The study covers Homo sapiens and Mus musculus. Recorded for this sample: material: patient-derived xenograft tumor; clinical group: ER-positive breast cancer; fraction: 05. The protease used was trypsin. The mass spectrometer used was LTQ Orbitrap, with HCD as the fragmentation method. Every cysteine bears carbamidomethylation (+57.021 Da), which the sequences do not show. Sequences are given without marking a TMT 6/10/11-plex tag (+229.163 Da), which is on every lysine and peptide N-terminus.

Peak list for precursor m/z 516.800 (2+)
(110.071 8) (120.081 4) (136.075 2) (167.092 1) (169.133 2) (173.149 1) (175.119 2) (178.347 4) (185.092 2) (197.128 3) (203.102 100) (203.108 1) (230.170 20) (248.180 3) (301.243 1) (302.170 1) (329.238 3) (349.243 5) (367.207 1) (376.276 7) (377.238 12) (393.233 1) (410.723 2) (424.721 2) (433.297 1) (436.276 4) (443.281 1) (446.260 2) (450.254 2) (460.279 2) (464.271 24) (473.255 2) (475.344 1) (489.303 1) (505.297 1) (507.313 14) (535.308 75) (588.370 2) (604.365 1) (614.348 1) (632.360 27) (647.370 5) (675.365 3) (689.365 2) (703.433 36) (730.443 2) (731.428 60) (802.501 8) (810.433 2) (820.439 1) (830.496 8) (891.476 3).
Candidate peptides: {"FSAPVVPS": 0.99}
Elemental formula: C46[13C]4H78N9[15N]O13
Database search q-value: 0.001
Observed mass: 1031.585 Da
Peptide ends: one end was not made by the enzyme
Peak assignments: {"imm(F)": 120.08, "int(PV-CO)": 169.13, "y2-H2O+": 185.09, "int(PV)": 197.13, "y2+": 203.10, "whole tag": 230.17, "y3+": 302.17, "a1+": 349.24, "b1+": 377.24, "a2+": 436.28, "b2-H2O+": 446.26, "b2+": 464.27, "a3+": 507.31, "b3+": 535.31, "a4+": 604.37, "b4-H2O+": 614.35, "b4+": 632.36, "a5+": 703.43, "b5+": 731.43, "a6+": 802.50, "b6+": 830.50}